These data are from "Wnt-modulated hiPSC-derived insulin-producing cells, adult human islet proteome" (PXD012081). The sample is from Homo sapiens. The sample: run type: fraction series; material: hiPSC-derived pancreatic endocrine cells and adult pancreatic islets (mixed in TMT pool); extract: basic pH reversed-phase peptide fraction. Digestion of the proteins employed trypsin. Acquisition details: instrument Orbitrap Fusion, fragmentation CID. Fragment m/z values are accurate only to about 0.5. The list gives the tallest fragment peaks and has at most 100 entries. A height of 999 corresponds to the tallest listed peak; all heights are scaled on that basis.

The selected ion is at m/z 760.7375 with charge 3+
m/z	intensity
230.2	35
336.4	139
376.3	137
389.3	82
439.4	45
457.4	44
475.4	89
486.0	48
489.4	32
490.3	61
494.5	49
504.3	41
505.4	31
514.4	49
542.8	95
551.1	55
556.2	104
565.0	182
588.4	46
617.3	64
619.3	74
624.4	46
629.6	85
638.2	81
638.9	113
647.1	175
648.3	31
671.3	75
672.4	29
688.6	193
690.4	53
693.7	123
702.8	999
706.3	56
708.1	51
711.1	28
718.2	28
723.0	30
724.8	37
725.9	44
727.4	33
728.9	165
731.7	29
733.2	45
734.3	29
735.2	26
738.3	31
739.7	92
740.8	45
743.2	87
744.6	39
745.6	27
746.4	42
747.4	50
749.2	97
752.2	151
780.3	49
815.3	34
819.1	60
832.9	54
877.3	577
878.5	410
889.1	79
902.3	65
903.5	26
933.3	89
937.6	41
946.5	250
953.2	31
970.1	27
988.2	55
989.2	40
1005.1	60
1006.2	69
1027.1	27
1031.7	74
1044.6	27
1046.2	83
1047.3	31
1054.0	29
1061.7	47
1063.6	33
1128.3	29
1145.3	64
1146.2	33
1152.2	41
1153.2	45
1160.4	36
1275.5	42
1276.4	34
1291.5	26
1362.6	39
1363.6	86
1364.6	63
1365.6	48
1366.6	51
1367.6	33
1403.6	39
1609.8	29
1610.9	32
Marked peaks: 389.3 [y3 +TLR], 617.3 [y5 +LD], 780.3 [y6 +Y], 877.3 [y7 +P], 1609.8 [y16], 556.2 [b3 +[+229.1629]-RVA], 671.3 [b4 +D], 336.4 [b4++], 1128.3 [b11], 565.0 [b11++], 1275.5 [b12 +F], 638.2 [b12++], 1403.6 [b13 +Q], 702.8 [b13++], 946.5 [b17++], 629.6 [b12-NH3++ or b12-H2O++], 647.1 [y11-H2O++ or y11-NH3++], 693.7 [b13-NH3++ or b13-H2O++], 739.7 [y14-NH3++ or y14-H2O++], 672.4 [b4 M+1], 1276.4 [b12 M+1], 1610.9 [y16 M+1]
Putative peptide: [+229.1629]-RVADGGGAGGTFQPYLDTLR
Certainty: almost certain, 99%
Competing matches: none
Precursor mass error: +2.0 ppm
Share of listed intensity explained: 42%
Bonds covered: 8 of 19
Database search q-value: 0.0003
From protein: Signal recognition particle receptor subunit beta (SRPRB, Q9Y5M8)
Protein positions: 8-27
Neutral mass: 2279.191 Da
Residues whose order the peaks leave open: R1-A3, G5-T11, L16-D17, T18-R20